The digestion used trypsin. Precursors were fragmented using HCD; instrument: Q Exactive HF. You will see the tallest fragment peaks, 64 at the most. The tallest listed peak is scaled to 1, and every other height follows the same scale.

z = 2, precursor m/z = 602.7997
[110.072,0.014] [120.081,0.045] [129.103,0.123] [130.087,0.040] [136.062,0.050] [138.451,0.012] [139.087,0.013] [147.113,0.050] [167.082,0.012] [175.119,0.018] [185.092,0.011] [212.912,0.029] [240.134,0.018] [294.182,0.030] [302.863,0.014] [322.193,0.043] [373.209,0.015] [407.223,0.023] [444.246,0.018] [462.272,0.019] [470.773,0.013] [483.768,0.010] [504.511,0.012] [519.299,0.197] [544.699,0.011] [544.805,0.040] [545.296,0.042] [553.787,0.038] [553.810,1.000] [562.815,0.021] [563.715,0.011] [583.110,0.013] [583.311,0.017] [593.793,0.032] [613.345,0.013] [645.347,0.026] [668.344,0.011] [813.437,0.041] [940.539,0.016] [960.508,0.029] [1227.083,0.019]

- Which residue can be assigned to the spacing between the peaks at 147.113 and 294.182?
  The match is phenylalanine (F): gap 147.069, residue mass 147.068.

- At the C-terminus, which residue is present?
  K, lysine.

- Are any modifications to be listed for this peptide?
  Yes, as follows: phosphorylation on S1.

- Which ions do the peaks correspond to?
  147.113: y1 +K | 294.182: y2 +F | 462.272: y4 +PA | 940.539: y8 | 470.773: y8^2 | 519.299: y9^2 +P | 129.103: y1-H2O | 130.087: y1-NH3 | 167.082: b2-H3PO4 | 645.347: b6-H3PO4 | 813.437: b8-H3PO4 | 407.223: b8-H3PO4^2 | 960.508: b9-H3PO4 | 553.810: parent-H3PO4^2 | 593.793: parent-H2O^2 | 120.081: immonium F

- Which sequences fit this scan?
  - S(+79.97)PPRPQPAFK - 99%

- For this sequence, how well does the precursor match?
  m/z calculated: 602.7974. Resulting error: +3.9 ppm.

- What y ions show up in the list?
  y1, y2, y4, y8 and y9.